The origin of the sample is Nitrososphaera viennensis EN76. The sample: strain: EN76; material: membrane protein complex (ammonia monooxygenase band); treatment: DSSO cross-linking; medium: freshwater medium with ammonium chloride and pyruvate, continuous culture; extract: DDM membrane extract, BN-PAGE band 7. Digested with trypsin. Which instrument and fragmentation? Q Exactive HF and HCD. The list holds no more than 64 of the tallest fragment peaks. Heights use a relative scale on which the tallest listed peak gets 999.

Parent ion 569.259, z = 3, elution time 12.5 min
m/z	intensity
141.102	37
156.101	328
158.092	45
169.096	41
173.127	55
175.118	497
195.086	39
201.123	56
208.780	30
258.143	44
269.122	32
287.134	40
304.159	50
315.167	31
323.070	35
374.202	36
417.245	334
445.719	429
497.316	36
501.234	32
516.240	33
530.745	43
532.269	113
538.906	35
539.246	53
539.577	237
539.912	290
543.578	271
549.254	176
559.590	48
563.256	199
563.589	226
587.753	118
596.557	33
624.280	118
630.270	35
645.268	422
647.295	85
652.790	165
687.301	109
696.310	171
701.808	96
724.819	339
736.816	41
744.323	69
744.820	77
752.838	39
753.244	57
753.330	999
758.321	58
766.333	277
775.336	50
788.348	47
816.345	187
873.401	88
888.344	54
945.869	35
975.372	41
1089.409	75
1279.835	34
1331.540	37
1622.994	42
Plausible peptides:
- K[+72.0211]GGSGGGGGESRDDIER (confidence 75%)
Neutral mass: 1704.755 Da
Assigned peaks: y1 +R = 175.12, y2 +E = 304.16, y3 +I = 417.25, y4 +D = 532.27, y5 +D = 647.30, y7²⁺ +SR = 445.72, y12²⁺ = 624.28, y13²⁺ +G = 652.79, y14²⁺ +S = 696.31, y15²⁺ +G = 724.82, y16²⁺ +G = 753.33, b2 +K[+72.0211]G = 258.14, b3 +G = 315.17, b6 +SGG = 516.24, b7²⁺ +G = 287.13, b9 +GG = 687.30, b10 +E = 816.35, b13²⁺ +SRD = 587.75, b14²⁺ +D = 645.27, b15²⁺ +I = 701.81, b16²⁺ +E = 766.33, y1-NH3 = 158.09, y5-NH3 = 630.27, y7-NH3 = 873.40, y8-H2O²⁺ = 501.23, y16-H2O²⁺ = 744.32, y16-NH3²⁺ = 744.82, a1 = 173.13, a10 = 788.35, prec-H2O³⁺ = 563.26, prec-NH3³⁺ = 563.59